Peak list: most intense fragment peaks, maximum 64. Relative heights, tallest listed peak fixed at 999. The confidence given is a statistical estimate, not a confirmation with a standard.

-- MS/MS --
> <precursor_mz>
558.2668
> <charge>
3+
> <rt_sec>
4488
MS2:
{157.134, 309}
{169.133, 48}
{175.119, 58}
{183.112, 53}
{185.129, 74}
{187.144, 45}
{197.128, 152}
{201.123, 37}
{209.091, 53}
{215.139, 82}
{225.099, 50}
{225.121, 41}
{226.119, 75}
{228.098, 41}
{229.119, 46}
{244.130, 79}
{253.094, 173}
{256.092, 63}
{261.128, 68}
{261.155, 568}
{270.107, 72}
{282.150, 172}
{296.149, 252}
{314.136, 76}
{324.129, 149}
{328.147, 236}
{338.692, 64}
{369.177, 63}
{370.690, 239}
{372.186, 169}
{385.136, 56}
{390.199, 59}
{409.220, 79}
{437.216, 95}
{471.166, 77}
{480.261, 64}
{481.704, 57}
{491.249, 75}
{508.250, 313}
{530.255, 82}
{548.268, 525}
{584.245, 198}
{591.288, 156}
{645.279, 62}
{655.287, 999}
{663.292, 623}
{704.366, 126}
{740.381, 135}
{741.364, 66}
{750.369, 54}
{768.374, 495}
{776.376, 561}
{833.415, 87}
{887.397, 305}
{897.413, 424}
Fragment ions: y2 = 261.155, y3 = 390.199, y4 = 491.249, y5 = 548.268, y6 = 663.292, y7 = 776.376, b2 = 185.129, b4 = 437.216, b5 = 508.250, b6 = 655.287, b6++ = 328.147, b7 = 768.374, b8 = 897.413, y2-NH3 = 244.130, y3-H2O = 372.186, y5-H2O = 530.255, y6-H2O = 645.279, b6-CH4SO = 591.288, b7-H2O = 750.369, b8-CH4SO = 833.415, a2 = 157.134, a4 = 409.220, a7 = 740.381, LD-CO internal = 201.123, DH-CO internal = 225.099, LD internal = 229.119, DH internal = 253.094, M[Oxidation]I internal = 261.128, DHA internal = 324.129, DHAM[Oxidation] internal = 471.166
Proposed sequence: ALDHAM[Oxidation]IELDGTENK (very high, 99%)
Theoretical neutral mass: 1671.7774 Da | Precursor error: +0.7 ppm | Cleavages seen: 11 of 14 | Protein match: Enolase (eno, Q9HXZ5) | Organism: Pseudomonas aeruginosa

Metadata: The analysed material came from Pseudomonas aeruginosa PAO1. Conditions of this sample: material: cells; medium: M9 minimal medium; time: 16 h (mid-log phase). Digestion protease: trypsin. MS/MS acquired on Q Exactive.